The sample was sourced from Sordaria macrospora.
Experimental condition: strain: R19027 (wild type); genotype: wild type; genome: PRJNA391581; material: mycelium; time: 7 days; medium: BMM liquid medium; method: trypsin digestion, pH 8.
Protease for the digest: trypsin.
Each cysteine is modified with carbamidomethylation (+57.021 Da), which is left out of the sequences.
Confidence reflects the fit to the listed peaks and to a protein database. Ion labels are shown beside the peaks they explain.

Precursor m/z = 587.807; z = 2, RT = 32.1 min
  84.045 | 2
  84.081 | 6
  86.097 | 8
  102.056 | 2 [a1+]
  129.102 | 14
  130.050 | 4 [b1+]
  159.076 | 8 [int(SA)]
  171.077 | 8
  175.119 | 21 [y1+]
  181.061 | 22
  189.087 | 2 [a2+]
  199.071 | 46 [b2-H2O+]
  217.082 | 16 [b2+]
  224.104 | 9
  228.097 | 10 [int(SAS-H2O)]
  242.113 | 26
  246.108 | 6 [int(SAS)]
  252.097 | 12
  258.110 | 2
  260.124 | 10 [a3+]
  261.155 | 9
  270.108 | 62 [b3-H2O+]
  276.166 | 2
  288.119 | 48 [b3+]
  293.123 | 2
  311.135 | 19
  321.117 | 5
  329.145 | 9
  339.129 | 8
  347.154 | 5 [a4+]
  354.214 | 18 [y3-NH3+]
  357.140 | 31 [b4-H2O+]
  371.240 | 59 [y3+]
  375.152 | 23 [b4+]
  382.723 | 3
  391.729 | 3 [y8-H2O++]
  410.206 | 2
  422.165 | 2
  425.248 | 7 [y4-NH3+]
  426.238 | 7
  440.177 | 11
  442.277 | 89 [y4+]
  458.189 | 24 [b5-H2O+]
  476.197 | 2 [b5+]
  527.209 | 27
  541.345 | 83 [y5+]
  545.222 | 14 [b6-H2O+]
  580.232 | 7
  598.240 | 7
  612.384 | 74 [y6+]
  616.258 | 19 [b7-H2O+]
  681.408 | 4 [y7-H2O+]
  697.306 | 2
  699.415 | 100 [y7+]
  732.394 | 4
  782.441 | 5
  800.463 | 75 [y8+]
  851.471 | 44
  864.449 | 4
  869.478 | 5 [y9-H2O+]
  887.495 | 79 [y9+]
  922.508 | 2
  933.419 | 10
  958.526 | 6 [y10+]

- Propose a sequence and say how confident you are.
  (+42.01)-SSASTSAVAPVR, probability 99%

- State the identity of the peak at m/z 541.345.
  m/z 541.345 corresponds to y5+, i.e. the last 5 residues (VAPVR), charge 1+.

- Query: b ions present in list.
  b1, b2, b3, b4 and b5.

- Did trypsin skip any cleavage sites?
  No missed sites.

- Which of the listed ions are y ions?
  y1, y3, y4, y5, y6, y7, y8, y9 and y10.